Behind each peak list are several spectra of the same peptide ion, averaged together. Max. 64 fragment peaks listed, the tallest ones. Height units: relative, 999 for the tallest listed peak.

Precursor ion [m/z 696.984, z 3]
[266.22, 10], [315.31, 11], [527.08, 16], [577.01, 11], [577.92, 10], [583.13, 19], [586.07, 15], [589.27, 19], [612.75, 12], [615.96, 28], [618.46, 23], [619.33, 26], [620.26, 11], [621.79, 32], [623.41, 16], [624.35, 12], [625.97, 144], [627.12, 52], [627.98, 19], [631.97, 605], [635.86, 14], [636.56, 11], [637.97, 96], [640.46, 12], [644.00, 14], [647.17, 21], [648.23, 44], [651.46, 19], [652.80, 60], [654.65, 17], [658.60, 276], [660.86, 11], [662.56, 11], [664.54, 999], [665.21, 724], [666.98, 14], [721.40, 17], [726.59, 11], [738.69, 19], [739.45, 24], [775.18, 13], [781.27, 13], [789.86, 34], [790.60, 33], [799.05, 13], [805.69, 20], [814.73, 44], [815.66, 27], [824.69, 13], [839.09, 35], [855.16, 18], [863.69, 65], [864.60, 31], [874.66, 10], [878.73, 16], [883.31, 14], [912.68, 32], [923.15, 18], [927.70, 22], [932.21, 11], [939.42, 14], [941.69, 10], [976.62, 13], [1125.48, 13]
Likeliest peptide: HKDNEDAES[+79.9663]VKS[+79.9663]KKSVK
Probability correct: 0.45
Other possibilities: HKDNEDAES[+79.9663]VKSKKS[+79.9663]VK (0.40); HKDNEDAESVKS[+79.9663]KKS[+79.9663]VK (0.10)
Same sequence; the site is what is uncertain.
Explained peaks (best match): {"precursor-H3PO4+++": 664.54, "b11-H2O++ or y6-H3PO4": 658.60, "y15-H3PO4++": 863.69, "b13++": 814.73, "y15++": 912.68, "b11-H3PO4++": 618.46, "y16-H3PO4++": 927.70}

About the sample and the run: Taxonomy: Plasmodium falciparum. MS2 fragmentation method: CID. Fragments were measured at unit resolution, so match them within 0.5 m/z.